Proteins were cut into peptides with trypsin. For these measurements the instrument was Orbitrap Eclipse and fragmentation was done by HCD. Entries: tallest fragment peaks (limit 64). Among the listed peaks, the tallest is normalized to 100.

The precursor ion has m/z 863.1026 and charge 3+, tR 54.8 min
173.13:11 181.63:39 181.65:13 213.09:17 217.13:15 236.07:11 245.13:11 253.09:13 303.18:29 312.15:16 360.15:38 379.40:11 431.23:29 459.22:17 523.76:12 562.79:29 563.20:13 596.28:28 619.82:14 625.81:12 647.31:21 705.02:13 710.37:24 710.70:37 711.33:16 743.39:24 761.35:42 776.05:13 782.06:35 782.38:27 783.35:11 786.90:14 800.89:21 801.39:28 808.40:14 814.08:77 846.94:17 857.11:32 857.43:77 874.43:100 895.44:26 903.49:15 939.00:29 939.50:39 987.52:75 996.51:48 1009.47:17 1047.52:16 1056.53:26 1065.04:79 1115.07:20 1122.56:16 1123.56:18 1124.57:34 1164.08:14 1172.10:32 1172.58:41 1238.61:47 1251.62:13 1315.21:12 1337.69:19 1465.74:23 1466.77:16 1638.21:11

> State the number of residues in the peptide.
It contains 22 residues.

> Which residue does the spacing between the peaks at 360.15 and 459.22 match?
Delta = 99.07; match: valine (V) (residue mass 99.07).

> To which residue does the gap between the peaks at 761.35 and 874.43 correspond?
The gap equals 113.08 and corresponds to leucine or isoleucine (L/I), which has a residue mass of 113.08.

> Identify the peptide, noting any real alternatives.
1) FPDVHDAIQVQVNHLLNSQEQR: 99%

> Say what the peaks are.
ion	m/z
y2	303.18
y5	647.31
y6	761.35
y7	874.43
y8	987.52
y9	1124.57
y9^2	562.79
y10	1238.61
y10^2	619.82
y11	1337.69
y12	1465.74
y14^2	846.94
y15^2	903.49
y16^2	939.00
y17^2	996.51
y18^2	1065.04
y19^3	743.39
y20^2	1172.10
y21^3	814.08
b2	245.13
b3	360.15
b4	459.22
b5	596.28
b10	1122.56
b11^2	625.81
b14^2	800.89
b15^2	857.43
y18-NH3^2	1056.53
a2	217.13
a4	431.23
parent-H2O^3	857.11
int. PD	213.09
int. HD	253.09
int. PDV	312.15
b14^2 M+1	801.39
y16^2 M+1	939.50
b10 M+1	1123.56